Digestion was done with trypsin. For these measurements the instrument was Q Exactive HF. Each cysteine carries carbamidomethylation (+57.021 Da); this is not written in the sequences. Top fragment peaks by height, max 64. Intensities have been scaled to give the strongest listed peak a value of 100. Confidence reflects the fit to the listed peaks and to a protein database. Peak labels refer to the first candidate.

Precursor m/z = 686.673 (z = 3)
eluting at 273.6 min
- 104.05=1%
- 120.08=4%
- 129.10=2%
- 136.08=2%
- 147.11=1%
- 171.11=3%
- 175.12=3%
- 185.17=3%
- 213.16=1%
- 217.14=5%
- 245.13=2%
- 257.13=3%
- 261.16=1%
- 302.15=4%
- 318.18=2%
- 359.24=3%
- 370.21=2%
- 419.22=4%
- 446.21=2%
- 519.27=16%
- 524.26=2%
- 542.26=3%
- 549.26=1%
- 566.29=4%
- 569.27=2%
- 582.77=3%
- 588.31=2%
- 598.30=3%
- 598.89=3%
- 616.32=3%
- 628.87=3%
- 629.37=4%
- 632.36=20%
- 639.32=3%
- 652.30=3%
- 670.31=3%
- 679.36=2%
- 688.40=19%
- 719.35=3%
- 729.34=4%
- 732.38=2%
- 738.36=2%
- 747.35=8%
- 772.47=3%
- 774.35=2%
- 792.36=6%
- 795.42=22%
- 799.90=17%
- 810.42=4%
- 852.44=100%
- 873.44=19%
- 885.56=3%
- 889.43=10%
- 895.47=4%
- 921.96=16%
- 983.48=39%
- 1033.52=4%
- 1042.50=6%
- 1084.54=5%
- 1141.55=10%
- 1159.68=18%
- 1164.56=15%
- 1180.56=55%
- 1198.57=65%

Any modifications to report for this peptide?
No, there is none to report.

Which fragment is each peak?
175.12 y1+ +R, 359.24 y3+ +AL, 519.27 y4+ +C, 632.36 y5+ +L, 795.42 y6+ +Y, 852.44 y7+ +G, 983.48 y8+ +M, 1084.54 y9+ +T, 1141.55 y10+ +G, 1198.57 y11+ +G, 171.11 b2+ +VA, 302.15 b3+ +M, 616.32 b7+, 747.35 b8+ +M, 1180.56 y11-H2O+, 598.30 b7-H2O+, 729.34 b8-H2O+, 217.14 MI-CO internal, 245.13 MI internal, 104.05 Imm-M, 136.08 Imm-Y

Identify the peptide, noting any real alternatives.
VAMIGSGMIGGTMGYLCALR
Conf.: 0.99